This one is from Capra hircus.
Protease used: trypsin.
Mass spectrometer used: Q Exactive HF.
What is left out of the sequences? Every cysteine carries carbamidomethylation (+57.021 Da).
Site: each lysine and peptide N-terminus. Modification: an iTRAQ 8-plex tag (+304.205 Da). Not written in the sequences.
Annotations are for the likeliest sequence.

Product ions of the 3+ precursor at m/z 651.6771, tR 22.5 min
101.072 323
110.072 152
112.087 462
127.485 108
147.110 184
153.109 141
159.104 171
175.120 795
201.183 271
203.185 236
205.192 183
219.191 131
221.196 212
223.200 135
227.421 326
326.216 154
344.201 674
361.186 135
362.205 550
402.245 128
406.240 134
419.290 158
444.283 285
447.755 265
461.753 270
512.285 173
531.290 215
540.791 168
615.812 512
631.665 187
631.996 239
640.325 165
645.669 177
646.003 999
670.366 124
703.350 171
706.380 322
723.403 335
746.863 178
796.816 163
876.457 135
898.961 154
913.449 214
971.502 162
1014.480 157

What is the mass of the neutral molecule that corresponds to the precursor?
The expression (m/z − 1.00728) × 3 evaluates to 1952.009 Da.

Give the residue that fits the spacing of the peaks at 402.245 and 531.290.
Subtraction gives 129.045, which matches the residue mass of glutamate (E) (129.043).

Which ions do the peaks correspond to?
101.07 -> imm Q, 112.09 -> imm R-NH3, 175.12 -> y1, 344.20 -> y5^2, 362.21 -> b3^2, 402.25 -> y3, 461.75 -> b5^2, 512.29 -> b6^2, 531.29 -> y4, 540.79 -> b7^2, 615.81 -> y11^2, 645.67 -> prec-H2O^3, 646.00 -> prec-NH3^3, 670.37 -> y5-NH3, 703.35 -> b10-NH3^2, 706.38 -> b3-NH3, 723.40 -> b3, 746.86 -> y13^2, 913.45 -> y8-NH3, 1014.48 -> y9-NH3

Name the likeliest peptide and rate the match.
{"RFDAQTGADREVQR": "99%"}

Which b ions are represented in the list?
b3, b5, b6 and b7.

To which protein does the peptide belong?
26S proteasome regulatory subunit 6B (PSMC4, A0A452EVH8), residues 274 to 287 (shared; other genes: 1).

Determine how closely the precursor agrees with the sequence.
The deviation from the calculated m/z of 651.6783 is -1.9 ppm.

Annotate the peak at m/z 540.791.
Peak at m/z 540.791, assigned b7^2: the first 7 residues (RFDAQTG), charge 2+.